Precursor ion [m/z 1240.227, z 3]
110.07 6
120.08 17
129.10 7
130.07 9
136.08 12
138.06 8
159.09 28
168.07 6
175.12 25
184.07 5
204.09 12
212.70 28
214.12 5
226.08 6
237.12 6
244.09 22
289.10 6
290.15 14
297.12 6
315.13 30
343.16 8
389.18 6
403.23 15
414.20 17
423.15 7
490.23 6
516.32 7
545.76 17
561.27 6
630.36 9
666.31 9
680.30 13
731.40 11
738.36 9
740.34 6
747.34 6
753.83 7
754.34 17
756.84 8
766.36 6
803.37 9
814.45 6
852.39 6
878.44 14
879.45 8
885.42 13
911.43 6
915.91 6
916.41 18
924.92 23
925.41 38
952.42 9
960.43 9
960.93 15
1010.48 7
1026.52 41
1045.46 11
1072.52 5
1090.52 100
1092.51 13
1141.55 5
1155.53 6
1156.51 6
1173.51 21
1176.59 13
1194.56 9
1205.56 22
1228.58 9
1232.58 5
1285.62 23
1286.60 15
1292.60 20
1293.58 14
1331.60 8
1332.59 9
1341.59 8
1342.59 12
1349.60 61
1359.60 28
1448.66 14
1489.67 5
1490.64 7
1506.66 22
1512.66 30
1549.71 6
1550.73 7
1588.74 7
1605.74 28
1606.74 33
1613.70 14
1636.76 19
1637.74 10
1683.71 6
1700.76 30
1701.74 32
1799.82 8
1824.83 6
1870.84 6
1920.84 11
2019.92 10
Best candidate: EWITHAFC(cam)QWFVNEAVSTYGSDPDM(ox)TNLLDR
Assignment confidence: almost certain, 98%
PTMs: carbamidomethylation on C8 and oxidation on M25
Molecular formula: C165H236N42O53S2
Monoisotopic mass: 3717.6504 Da
Protein: Carboxypeptidase B (cpb1, F1QJN9)
Measured neutral mass: 3717.659 Da
Order not shown by the fragments: E1-A6, N13-E14, P23-D24
Fragment assignments: Imm-H (110.07) | Imm-F (120.08) | Imm-Y (136.08) | Imm-W (159.09) | y1+ (175.12) | int(VN) (214.12) | int(NE-H2O) (226.08) | int(NE) (244.09) | int(C(cam)Q) (289.10) | y2+ (290.15) | int(NEA-H2O) (297.12) | int(NEA) (315.13) | int(VNE) (343.16) | y3+ (403.23) | int(VNEA) (414.20) | int(YGSD) (423.15) | int(FVNE) (490.23) | y4+ (516.32) | y9++ (545.76) | y5+ (630.36) | y12-H2O++ (666.31) | b10++ (680.30) | y6+ (731.40) | b6+ (738.36) | b11++ (753.83) | y13++ (756.84) | b12++ (803.37) | y7+ (878.44) | b7+ (885.42) | b14-H2O++ (915.91) | b14-NH3++ (916.41) | b14++ (924.92) | b14++ isotope (925.41) | b15++ (960.43) | b15++ isotope (960.93) | y9-CH4SO+ (1026.52) | b8+ (1045.46) | y9-H2O+ (1072.52) | y9+ (1090.52) | y10-CH4SO+ (1141.55) | b9+ (1173.51) | y10+ (1205.56) | y11-CH4SO+ (1228.58) | y11+ (1292.60) | y12-H2O+ (1331.60) | y12-NH3+ (1332.59) | b10-H2O+ (1341.59) | b10-NH3+ (1342.59) | y12+ (1349.60) | b10+ (1359.60) | y13-CH4SO+ (1448.66) | b11+ (1506.66) | y13+ (1512.66) | y14-CH4SO+ (1549.71) | b12+ (1605.74) | b12+ isotope (1606.74) | y14+ (1613.70) | y15-NH3+ (1683.71) | y15+ (1700.76) | b13-H2O+ (1701.74) | y16+ (1799.82) | y17+ (1870.84)

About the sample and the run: Sample from Danio rerio. Sample details: material: gastrointestinal tract. Enzyme used for proteolysis: trypsin. MS instrument: Q Exactive HF | fragmentation: HCD.